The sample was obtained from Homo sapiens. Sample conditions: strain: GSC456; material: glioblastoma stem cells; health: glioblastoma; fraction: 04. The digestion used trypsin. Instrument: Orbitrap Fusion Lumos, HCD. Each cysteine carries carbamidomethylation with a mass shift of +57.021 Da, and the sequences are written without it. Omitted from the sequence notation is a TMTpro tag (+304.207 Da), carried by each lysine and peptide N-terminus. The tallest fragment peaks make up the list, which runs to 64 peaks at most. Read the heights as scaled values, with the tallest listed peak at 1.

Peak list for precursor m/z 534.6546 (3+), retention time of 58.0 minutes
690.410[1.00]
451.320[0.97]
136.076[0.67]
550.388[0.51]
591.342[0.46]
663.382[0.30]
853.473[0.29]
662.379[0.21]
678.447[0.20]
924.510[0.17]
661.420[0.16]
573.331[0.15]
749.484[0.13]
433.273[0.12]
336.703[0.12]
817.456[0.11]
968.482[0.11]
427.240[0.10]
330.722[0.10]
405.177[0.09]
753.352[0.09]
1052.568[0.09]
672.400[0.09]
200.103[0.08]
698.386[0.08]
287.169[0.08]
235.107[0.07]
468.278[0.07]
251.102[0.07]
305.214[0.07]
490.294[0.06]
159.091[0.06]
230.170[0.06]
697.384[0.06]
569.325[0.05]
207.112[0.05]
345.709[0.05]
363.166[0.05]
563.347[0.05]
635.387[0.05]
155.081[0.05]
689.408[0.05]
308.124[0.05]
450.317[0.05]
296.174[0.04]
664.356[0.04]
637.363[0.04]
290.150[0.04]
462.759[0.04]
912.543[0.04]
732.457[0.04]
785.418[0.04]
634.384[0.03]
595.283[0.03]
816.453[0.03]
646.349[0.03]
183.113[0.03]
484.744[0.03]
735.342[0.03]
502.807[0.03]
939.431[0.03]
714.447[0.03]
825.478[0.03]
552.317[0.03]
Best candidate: QGTVYAQVK
Certainty: 99%
Formula: C60[13C]14H122N14[15N]4O20
Mass error: -0.9 ppm
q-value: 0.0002
Neutral mass: 1600.942 Da
Peaks accounted for: 136.076: immonium Y, 200.103: AQ internal, 207.112: YA-CO internal, 235.107: YA internal, 305.214: cleaved tag, 363.166: YAQ internal, 433.273: b1, 451.320: y1, 490.294: b2, 550.388: y2, 563.347: a3, 573.331: b3-H2O, 591.342: b3, 661.420: y3-NH3, 672.400: b4-H2O, 678.447: y3, 690.410: b4, 732.457: y4-NH3, 749.484: y4, 825.478: a5, 853.473: b5, 912.543: y5, 924.510: b6, 1052.568: b7